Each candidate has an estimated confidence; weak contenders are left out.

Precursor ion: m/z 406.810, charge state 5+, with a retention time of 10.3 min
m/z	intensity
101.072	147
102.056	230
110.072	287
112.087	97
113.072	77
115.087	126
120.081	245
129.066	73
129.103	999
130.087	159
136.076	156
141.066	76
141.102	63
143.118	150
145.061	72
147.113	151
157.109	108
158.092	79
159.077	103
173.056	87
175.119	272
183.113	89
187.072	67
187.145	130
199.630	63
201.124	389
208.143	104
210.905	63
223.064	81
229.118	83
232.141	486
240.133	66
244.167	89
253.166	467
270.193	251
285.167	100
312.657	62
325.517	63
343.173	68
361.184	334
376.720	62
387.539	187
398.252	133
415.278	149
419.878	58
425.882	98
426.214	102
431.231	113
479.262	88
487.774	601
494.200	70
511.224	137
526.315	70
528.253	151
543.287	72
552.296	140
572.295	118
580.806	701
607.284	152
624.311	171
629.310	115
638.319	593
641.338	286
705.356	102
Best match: LRQQDLDGELRSEKEGR with an M+1 precursor - very likely
Intensity explained: 66% | Cleavages seen: 13 of 16
Fragment ions: imm(Q) 101.072, imm(E) 102.056, imm(R-NH3) 112.087, int DG-CO 145.061, y1-H2O 157.109, y1-NH3 158.092, int GE-CO 159.077, int DG 173.056, y1 175.119, int GE 187.072, b3 2+ 199.630, int DL-CO 201.124, int DL 229.118, y2 232.141, b2-NH3 253.166, b2 270.193, int RQ 285.167, b5-NH3 2+ 312.657, y8 3+ 325.517, y3-H2O 343.173, y3 361.184, y10 3+ 387.539, b3 398.252, y11 3+ 425.882, y11 3+ isotope 426.214, y7 2+ 431.231, y8-NH3 2+ 479.262, y8 2+ 487.774, b4 526.315, int RQQD 528.253, y9-H2O 2+ 543.287, y9 2+ 552.296, y10-NH3 2+ 572.295, y10 2+ 580.806, b5-NH3 624.311, y11-H2O 2+ 629.310, y11 2+ 638.319, b5 641.338, y6 705.356

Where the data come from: Sample: Homo sapiens. Recorded for this sample: material: peripheral blood mononuclear cells; treatment: inflammatory stimulation plus dexamethasone; extract: nuclear proteins; method: Q Exactive LC-MS/MS. Digestion was done with trypsin. The experiment used HCD for fragmentation.